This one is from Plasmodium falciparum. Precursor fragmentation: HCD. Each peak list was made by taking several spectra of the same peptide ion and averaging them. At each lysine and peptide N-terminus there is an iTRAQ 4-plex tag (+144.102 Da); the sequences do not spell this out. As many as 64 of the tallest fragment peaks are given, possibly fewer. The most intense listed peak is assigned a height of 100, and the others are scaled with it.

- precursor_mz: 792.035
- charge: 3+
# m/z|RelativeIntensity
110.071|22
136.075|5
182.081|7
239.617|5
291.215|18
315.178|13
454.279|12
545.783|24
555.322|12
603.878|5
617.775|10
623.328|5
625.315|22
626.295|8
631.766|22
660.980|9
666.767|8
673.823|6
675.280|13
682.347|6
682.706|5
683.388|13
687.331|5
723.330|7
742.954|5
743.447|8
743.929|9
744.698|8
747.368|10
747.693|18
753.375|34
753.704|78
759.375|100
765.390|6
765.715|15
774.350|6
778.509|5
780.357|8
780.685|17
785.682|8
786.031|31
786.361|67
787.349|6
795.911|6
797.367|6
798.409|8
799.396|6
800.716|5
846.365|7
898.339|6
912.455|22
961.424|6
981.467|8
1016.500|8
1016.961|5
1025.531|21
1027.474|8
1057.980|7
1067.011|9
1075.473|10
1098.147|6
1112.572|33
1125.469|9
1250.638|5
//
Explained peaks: y(1) +K (291.22) | y(2) +Y (454.28) | y(3) +T (555.32) | y(4) +Q (683.39) | y(5) +D (798.41) | y(6) +N (912.46) | y(7) +L (1025.53) | y(8) +S (1112.57) | y(9)++ +H (625.32) | y(10)++ +N (682.35) | y(12)++ +NI (795.91) | y(15)++ +QNE (981.47) | b(6) (898.34) | b(8) +IN (1125.47) | b(9)++ +H (631.77) | b(10)++ +S (675.28) | b(13)++ +LND (846.37) | y(10)-NH3++ (673.82) | b(2)-H3PO4 (315.18) | b(8)-H3PO4 (1027.47) | b(10)-H3PO4++ (626.30) | b(10)-NH3++ (666.77) | b(13)-H3PO4++ (797.37) | precursor-H3PO4+++ (759.38) | precursor-H2O+++ (786.03) | precursor-NH3+++ (786.36) | immonium H (110.07) | immonium Y (136.08)
Candidate: TS[Phospho]QNENINHSLNDQTYK
Match confidence: 80%
Runners-up: T[Phospho]SQNENINHSLNDQTYK (20%)
The peaks do not settle the modification site.